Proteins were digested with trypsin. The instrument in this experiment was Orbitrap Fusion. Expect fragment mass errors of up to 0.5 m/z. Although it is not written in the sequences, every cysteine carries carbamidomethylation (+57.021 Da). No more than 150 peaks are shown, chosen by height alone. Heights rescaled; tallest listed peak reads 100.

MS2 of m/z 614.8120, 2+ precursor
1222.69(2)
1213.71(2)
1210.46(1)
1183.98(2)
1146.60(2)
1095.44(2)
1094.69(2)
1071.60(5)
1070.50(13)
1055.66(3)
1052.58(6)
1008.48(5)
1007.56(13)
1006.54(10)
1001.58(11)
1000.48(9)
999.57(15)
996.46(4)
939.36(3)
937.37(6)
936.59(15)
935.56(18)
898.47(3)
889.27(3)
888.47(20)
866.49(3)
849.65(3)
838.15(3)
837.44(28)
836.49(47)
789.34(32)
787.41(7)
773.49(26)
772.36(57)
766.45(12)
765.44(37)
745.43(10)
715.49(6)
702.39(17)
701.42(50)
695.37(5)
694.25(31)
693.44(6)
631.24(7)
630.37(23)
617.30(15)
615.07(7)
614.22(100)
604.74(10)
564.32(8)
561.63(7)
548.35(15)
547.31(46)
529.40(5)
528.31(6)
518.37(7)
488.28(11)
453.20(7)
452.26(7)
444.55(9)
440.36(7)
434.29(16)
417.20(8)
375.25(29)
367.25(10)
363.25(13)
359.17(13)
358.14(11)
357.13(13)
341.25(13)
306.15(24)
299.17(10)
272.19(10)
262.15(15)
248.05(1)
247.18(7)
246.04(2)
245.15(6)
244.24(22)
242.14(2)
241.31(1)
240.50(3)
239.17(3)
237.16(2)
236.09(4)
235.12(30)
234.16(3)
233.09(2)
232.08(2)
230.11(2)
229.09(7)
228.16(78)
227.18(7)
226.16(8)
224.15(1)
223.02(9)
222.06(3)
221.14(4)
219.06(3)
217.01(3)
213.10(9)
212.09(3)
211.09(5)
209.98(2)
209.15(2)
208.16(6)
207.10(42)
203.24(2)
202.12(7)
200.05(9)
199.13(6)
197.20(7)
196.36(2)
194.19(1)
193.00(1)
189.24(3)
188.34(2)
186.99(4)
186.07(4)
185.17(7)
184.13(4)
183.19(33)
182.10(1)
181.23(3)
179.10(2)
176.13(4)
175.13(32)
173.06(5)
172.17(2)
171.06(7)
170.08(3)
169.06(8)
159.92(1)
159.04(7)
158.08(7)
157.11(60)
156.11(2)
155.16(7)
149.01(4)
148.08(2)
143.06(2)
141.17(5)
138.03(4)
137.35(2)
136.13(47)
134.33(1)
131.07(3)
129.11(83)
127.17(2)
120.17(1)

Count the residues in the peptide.
It contains 12 residues.

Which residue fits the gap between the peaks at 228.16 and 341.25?
The interval measures 113.09 and matches leucine or isoleucine (L/I), residue mass 113.08.

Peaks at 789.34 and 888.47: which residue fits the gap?
The gap amounts to 99.13; the matching residue is valine (V) at residue mass 99.07.

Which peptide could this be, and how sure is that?
GAVLVGDEPESR 0.99

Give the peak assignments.
129.11  b2
157.11  y1-H2O
175.13  y1
228.16  b3
262.15  y2
341.25  b4
440.36  b5
488.28  y4
617.30  y5
772.36  y7-NH3
773.49  y7-NH3+i
789.34  y7
888.47  y8
889.27  y8+i
1001.58  y9

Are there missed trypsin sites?
Zero missed sites.

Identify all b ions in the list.
b2, b3, b4 and b5.

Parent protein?
Ribonuclease E (rne, A0R152), residues 148 to 159.